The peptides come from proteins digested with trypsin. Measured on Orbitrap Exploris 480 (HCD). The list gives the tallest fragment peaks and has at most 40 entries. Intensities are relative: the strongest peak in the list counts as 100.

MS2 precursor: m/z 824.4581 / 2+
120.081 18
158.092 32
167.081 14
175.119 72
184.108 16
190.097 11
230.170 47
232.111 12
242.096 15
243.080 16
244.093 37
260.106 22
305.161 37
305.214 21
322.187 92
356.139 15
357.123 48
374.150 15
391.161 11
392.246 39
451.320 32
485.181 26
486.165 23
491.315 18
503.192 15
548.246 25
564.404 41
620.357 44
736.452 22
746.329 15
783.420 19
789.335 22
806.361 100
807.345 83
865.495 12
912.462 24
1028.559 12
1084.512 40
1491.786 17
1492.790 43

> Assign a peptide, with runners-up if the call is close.
(+304.21)-SVEYEGDLK(+304.21) (99%)

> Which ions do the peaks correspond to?
620.357 -> b(3), 564.404 -> y(2), 1084.512 -> b(7), 392.246 -> b(1), 451.320 -> y(1), 912.462 -> b(5), 736.452 -> y(4), 305.214 -> intact tag, 783.420 -> b(4), 491.315 -> b(2), 865.495 -> y(5), 1028.559 -> y(6)

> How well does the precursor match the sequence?
Error +0.2 ppm vs. calculated m/z 824.4579.

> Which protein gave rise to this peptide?
TP53-binding protein 1 (TP53BP1, Q12888), residues 809 to 817.

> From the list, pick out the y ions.
y1, y2, y4, y5 and y6.